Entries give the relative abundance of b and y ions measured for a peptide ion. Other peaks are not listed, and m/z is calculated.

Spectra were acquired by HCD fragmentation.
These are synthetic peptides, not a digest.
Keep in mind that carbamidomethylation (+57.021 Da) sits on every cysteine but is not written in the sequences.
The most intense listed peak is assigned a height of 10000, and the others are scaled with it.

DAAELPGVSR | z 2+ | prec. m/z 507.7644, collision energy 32
175.119: 500 "y1"
187.071: 2700 "b2"
258.108: 1899 "b3"
258.150: 600 "y5 2+"
262.151: 200 "y2"
314.692: 200 "y6 2+"
387.151: 1700 "b4"
418.241: 400 "y4"
500.235: 200 "b5"
515.294: 10000 "y5"
628.378: 2500 "y6"
757.420: 1899 "y7"
828.457: 1400 "y8"

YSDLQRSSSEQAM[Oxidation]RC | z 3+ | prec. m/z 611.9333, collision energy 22
251.103: 10000 "b2"
553.222: 5000 "y4"
577.260: 5000 "b10 2+"
607.272: 10000 "b5"

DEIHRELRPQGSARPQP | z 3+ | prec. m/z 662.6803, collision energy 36
116.071: 3234 "y1"
244.129: 588 "y2"
245.077: 3234 "b2"
341.182: 1764 "y3"
358.161: 441 "b3"
390.685: 735 "b6 2+"
469.246: 1764 "y9 2+"
495.220: 735 "b4"
497.283: 441 "y4"
525.278: 3087 "b8 2+"
547.297: 735 "y10 2+"
568.320: 735 "y5"
603.839: 10000 "y11 2+"
637.834: 588 "b10 2+"
651.321: 2500 "b5"
668.360: 3676 "y12 2+"
712.374: 2793 "y7"
745.379: 2059 "b13 2+"
780.363: 3234 "b6"
823.430: 1470 "b14 2+"
840.432: 1470 "y8"
871.956: 882 "b15 2+"
893.448: 588 "b7"
937.485: 5732 "y9"

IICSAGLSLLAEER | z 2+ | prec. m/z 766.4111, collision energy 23
175.119: 400 "y1"
227.175: 2700 "b2"
304.162: 1100 "y2"
387.206: 3401 "b3"
433.204: 1600 "y3"
474.238: 900 "b4"
504.241: 3301 "y4"
545.275: 1600 "b5"
602.297: 1600 "b6"
617.325: 2700 "y5"
653.327: 10000 "y12 2+"
709.869: 1300 "y13 2+"
715.381: 2000 "b7"
730.409: 2200 "y6"
802.413: 800 "b8"
817.441: 6899 "y7"
915.497: 600 "b9"
930.525: 1899 "y8"
987.547: 8599 "y9"
1028.581: 1000 "b10"
1058.584: 2500 "y10"
1099.618: 600 "b11"
1145.616: 4199 "y11"
1228.661: 100 "b12"
1305.647: 4199 "y12"

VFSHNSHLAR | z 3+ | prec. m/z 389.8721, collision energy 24
175.119: 600 "y1"
246.156: 600 "y2"
247.144: 800 "b2"
248.653: 200 "y4 2+"
349.191: 300 "y6 2+"
359.240: 900 "y3"
417.720: 4199 "y7 2+"
461.236: 10000 "y8 2+"
461.730: 4099 "b8 2+"
496.299: 700 "y4"
534.770: 6299 "y9 2+"
583.331: 1300 "y5"
697.374: 3401 "y6"
834.433: 200 "y7"

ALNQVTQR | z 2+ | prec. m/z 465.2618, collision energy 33
175.119: 2800 "y1"
185.128: 2200 "b2"
299.171: 600 "b3"
303.178: 1000 "y2"
373.201: 300 "y6 2+"
404.225: 5898 "y3"
427.230: 200 "b4"
503.294: 5200 "y4"
631.352: 4099 "y5"
745.395: 10000 "y6"

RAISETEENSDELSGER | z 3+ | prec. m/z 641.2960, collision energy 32
175.119: 2927 "y1"
304.162: 10000 "y2"
341.230: 975 "b3"
361.183: 1708 "y3"
428.262: 732 "b4"
448.215: 5122 "y4"
557.304: 2683 "b5"
559.260: 488 "b10 2+"
561.299: 3416 "y5"
658.352: 2683 "b6"
690.342: 3901 "y6"
787.394: 4634 "b7"
805.369: 3171 "y7"
874.384: 1464 "b16 2+"
892.401: 2439 "y8"
916.437: 2439 "b8"
1006.444: 1708 "y9"
1030.480: 975 "b9"
1117.512: 488 "b10"
1135.486: 488 "y10"
1232.539: 244 "b11"
1361.582: 244 "b12"

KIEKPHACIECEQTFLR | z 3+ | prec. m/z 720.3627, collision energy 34
175.119: 7808 "y1"
242.186: 1464 "b2"
288.203: 2196 "y2"
367.221: 732 "b6 2+"
371.229: 1464 "b3"
402.740: 1464 "b7 2+"
435.271: 1708 "y3"
477.229: 488 "y7 2+"
482.755: 2196 "b8 2+"
499.324: 732 "b4"
536.319: 4148 "y4"
603.819: 976 "b10 2+"
664.378: 3904 "y5"
683.834: 488 "b11 2+"
733.436: 976 "b6"
748.355: 732 "b12 2+"
782.356: 4392 "y12 2+"
793.420: 3904 "y6"
804.473: 732 "b7"
830.882: 10000 "y13 2+"
894.930: 1708 "y14 2+"
953.451: 8052 "y7"
959.451: 2439 "y15 2+"
964.503: 732 "b8"
1015.993: 2439 "y16 2+"
1082.494: 8541 "y8"
1195.578: 3172 "y9"
1355.608: 3416 "y10"
1426.645: 2439 "y11"

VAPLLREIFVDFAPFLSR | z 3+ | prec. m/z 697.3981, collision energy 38
171.113: 1200 "b2"
175.119: 1899 "y1"
262.151: 700 "y2"
268.166: 300 "b3"
310.182: 1899 "y5 2+"
375.235: 1300 "y3"
522.303: 2200 "y4"
619.356: 10000 "y5"
650.435: 200 "b6"
690.393: 2300 "y6"
779.477: 600 "b7"
798.930: 100 "y13 2+"
837.462: 3301 "y7"
855.472: 400 "y14 2+"
892.561: 600 "b8"
912.014: 200 "y15 2+"
952.489: 2600 "y8"
960.541: 2300 "y16 2+"
996.059: 200 "y17 2+"
1039.630: 900 "b9"
1051.557: 700 "y9"
1138.698: 200 "b10"
1198.625: 400 "y10"
1253.725: 1300 "b11"